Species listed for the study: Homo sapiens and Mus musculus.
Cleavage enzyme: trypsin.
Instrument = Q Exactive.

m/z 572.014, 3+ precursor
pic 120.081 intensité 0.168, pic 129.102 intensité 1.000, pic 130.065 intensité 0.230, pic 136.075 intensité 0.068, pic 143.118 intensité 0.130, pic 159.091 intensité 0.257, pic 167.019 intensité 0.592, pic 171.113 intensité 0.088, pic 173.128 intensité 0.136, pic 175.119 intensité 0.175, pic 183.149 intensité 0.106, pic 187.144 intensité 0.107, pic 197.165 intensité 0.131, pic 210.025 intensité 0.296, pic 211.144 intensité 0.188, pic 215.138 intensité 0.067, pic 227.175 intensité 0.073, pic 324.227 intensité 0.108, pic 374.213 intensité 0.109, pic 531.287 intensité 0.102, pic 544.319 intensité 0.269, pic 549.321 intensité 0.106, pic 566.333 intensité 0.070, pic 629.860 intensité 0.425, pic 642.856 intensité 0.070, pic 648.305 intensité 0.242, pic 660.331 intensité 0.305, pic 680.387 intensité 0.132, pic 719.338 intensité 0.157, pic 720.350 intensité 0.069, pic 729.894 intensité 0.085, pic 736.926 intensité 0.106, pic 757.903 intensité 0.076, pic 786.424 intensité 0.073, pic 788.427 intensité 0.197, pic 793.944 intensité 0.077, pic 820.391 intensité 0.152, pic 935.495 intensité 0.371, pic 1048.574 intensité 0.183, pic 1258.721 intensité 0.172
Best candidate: KILTPIIFKEENLR, 99%
PTMs: none; Formula: C80H136N20O21; Explained intensity: 34%; Backbone bonds with an ion: 9 of 13; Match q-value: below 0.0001; Protein match: Small ribosomal subunit protein mS22 (MRPS22, P82650); Protein's organism: Homo sapiens; Measured neutral mass: 1713.020 Da; Order not fixed by the main ion series: K1-I2, P5-I6, E11-L13
Fragment assignments:
y1+ 175.119
y4+ 531.287
y5+ 660.331
y6+ 788.427
y7+ 935.495
y8+ 1048.574
y10+ 1258.721
y10++ 629.860
y11++ 680.387
y12++ 736.926
precursor-NH3+++ 566.333
int. PII 324.227
Imm-F 120.081